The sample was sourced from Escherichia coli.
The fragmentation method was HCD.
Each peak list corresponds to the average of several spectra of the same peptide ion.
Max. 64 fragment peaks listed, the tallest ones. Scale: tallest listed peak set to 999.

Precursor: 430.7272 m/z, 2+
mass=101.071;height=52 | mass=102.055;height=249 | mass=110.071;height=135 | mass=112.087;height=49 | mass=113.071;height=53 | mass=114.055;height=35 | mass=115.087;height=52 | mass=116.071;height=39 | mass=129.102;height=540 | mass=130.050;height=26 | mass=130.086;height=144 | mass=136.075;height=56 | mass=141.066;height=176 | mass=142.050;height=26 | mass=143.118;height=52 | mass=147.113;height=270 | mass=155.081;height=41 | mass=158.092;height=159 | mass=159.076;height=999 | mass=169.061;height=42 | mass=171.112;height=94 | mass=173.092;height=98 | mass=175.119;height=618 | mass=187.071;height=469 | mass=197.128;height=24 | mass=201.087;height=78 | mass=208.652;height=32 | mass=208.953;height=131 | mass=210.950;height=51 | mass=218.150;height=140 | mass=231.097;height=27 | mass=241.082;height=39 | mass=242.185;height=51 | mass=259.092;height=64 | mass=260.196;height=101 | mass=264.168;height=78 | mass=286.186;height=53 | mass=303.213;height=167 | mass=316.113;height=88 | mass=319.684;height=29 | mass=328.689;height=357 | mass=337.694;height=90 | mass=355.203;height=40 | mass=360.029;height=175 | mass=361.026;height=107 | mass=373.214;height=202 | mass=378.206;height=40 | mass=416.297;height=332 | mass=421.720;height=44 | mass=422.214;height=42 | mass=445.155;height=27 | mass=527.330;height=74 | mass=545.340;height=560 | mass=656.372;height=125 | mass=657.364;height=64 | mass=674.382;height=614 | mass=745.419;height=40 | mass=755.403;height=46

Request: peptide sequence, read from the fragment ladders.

The precursor, m/z 430.7272 with charge state 2+, has neutral mass 859.440 Da.

Series: y; read from: C-terminus; start: water plus a proton (19.018):
y1 175.119: +156.101 = R
y2 303.213: +128.094 = K
y3 416.297: +113.084 = L/I
y4 545.340: +129.043 = E
y5 674.382: +129.042 = E
y6 745.419: +71.037 = A
Subtracting the last y ion from MH+: 115.03 = D

We read the b series from the N-terminus, starting from a proton (1.007):
b? 187.071: +186.064 = possibly W, or A + D, or E + G (order not shown)
b? 316.113: +129.042 = E
b? 445.155: +129.042 = E
Last b ion to MH+ minus water: 397.28 = a gap, not read here

The matching peptide is DAEELKR; 859.440 Da is its calculated mass. The ladders do not distinguish L from I.

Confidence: firm, 99%
Annotation: imm. E (102.055), imm. R-NH3 (112.087), y1-NH3 (158.092), a2 (159.076), b2-H2O (169.061), int. AE-CO (173.092), y1 (175.119), b2 (187.071), int. AE (201.087), int. EE-CO (231.097), int. EE-H2O (241.082), int. LK (242.185), int. EE (259.092), y4-H2O²⁺ (264.168), y2-NH3 (286.186), y2 (303.213), b3 (316.113), y5-H2O²⁺ (328.689), y5²⁺ (337.694), y6²⁺ (373.214), y3 (416.297), precursor-H2O²⁺ (421.720), precursor-NH3²⁺ (422.214), b4 (445.155), y4-H2O (527.330), y4 (545.340), y5-H2O (656.372), y5-H2O 13C (657.364), y5 (674.382), y6 (745.419)